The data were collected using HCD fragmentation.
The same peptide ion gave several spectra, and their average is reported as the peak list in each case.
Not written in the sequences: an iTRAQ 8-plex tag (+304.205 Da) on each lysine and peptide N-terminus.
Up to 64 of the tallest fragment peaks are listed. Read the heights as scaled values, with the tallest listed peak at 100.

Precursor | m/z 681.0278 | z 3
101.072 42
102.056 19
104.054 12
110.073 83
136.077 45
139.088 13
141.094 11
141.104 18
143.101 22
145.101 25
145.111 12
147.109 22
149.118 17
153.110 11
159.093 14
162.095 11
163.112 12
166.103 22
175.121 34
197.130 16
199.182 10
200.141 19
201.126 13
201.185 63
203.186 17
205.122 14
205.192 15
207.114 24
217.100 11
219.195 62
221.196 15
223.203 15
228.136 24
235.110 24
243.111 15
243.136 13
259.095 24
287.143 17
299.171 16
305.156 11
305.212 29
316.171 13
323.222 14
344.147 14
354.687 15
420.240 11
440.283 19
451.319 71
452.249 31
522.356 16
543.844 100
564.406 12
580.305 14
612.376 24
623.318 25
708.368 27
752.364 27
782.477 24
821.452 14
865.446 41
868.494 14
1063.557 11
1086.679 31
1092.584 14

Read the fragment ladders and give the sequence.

The neutral mass calculated from the precursor m/z 681.0278 and charge 3+ is 2040.062 Da.

With water plus a proton (19.018) as the starting point, the y ladder from the C-terminus reads:
y1 175.121: +156.103 = R
y? 623.318: +448.197 = a gap of unknown composition
y? 752.364: +129.046 = E
y? 865.446: +113.082 = L/I
y? 1092.584: +227.138 = a gap that fits A + R, or L/I + N, or Q + V (order open)
Gap between the last y ion and the whole peptide (MH+): 948.48 = a gap of unknown composition

Beginning at a proton (1.007), read the b ions from the N-terminus:
b1 452.249: +451.242 = M(+15.99) with the terminal +304.21
b2 580.305: +128.056 = Q
b3 708.368: +128.063 = Q
b4 821.452: +113.084 = L/I
b6 1063.557: +242.105 = a gap that fits N + Q (order open)

Across the two ladders, b 821.452 to the complement of y 1092.584: 128.04 = Q
Across the two ladders, b 1063.557 to the complement of y 1092.584: 114.06 = N
Across the two ladders, b 1063.557 to the complement of y 865.446: 113.07 = L/I

These steps get as far as M[Oxidation]QQLQNLLE[448.197 Da]R, leaving the gaps open. I and L are not distinguished.

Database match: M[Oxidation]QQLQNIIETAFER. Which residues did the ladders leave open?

448.197 = TAFE (calculated 448.196)
Its calculated mass is 2040.062 Da, and the precursor gives 2040.062.

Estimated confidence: 0.99
Fragment annotation:
- Q immonium, 101.072
- y7, 865.446
- y1, 175.121
- b1, 452.249
- tag ion, 305.212
- y6, 752.364
- b3, 708.368
- y5, 623.318
- E immonium, 102.056
- y9, 1092.584
- b4, 821.452
- b2, 580.305
- M immonium, 104.054
- b6, 1063.557